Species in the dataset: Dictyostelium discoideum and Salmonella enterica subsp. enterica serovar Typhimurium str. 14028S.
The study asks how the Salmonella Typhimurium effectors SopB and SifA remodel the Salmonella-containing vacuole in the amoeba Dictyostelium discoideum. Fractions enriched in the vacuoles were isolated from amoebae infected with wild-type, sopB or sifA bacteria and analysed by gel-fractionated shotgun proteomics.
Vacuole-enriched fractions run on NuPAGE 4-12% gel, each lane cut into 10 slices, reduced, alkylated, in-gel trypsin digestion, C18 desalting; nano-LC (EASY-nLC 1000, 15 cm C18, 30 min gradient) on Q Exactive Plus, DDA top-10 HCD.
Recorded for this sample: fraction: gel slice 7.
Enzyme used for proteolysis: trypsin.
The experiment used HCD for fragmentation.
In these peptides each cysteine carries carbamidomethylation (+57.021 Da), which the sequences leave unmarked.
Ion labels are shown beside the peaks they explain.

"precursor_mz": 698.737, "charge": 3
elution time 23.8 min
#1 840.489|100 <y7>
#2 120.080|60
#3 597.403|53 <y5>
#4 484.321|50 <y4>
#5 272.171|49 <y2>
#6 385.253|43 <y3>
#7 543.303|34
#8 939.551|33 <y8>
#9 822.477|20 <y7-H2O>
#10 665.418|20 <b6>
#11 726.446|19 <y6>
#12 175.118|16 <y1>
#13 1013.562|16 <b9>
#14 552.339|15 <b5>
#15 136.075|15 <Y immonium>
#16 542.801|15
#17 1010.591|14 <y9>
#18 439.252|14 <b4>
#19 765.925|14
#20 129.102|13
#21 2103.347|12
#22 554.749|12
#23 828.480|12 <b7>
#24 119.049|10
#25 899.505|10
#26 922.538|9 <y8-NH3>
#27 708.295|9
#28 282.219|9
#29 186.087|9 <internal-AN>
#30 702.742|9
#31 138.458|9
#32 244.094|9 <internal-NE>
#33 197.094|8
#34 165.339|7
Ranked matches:
1) IPIDIIYANAAVNELVLPR - confident, 99%
Modifications: none; Theoretical neutral mass: 2093.1885 Da; Explained intensity: 69%; Bonds covered: 14 of 18; Protein's organism: Dictyostelium discoideum; Precursor neutral mass: 2093.189 Da; Order not fixed by the main ion series: I1-D4, A8-N9